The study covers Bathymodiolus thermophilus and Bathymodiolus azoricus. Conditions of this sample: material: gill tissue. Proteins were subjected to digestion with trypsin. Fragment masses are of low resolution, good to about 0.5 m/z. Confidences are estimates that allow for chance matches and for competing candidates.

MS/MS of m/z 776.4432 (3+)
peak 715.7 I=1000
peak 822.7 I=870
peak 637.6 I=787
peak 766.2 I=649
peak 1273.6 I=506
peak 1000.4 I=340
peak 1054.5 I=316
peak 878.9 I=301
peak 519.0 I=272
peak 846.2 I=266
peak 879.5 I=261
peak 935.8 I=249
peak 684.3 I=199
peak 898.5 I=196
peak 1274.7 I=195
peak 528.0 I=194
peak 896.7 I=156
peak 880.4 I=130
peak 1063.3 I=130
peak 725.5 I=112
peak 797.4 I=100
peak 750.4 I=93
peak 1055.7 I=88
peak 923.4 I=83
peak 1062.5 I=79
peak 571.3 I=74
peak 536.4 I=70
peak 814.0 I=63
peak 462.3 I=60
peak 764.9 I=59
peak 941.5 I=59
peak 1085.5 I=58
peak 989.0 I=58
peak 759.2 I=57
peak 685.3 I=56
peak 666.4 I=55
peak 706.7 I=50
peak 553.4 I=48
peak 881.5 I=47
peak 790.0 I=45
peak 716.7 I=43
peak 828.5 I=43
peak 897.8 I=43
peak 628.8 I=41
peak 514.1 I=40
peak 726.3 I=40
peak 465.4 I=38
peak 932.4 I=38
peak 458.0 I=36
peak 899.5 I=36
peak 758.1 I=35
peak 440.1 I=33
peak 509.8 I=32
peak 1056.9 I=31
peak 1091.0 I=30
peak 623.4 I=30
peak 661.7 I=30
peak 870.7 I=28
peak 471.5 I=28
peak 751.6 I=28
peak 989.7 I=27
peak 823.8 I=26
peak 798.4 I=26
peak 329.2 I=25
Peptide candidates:
1. ASGIELIITRPLGGAQLTANFGK - 0.99
Calculated mass: 2326.3009 Da | Intensity explained: 77% | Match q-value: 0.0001 | Precursor neutral mass: 2326.308 Da | Residues the ladder does not order: A1-I4, P11-A15, A19-N20
Interpreted peaks: {"y5+": 536.4, "y7+": 750.4, "y13+": 1273.6, "y13++": 637.6, "y14++": 715.7, "y15++": 766.2, "y16++": 822.7, "y17++": 878.9, "y18++": 935.8, "y19++": 1000.4, "b4+": 329.2, "b6+": 571.3, "b7+": 684.3, "b8+": 797.4, "b9+": 898.5, "b10+": 1054.5, "b10++": 528.0, "b15++": 725.5, "b17++": 846.2, "b18++": 896.7, "b20++": 989.0, "b21++": 1062.5, "b22++": 1091.0, "b7+ isotope": 685.3, "y7+ isotope": 751.6, "b8+ isotope": 798.4, "b9+ isotope": 899.5, "b10+ isotope": 1055.7, "y13+ isotope": 1274.7}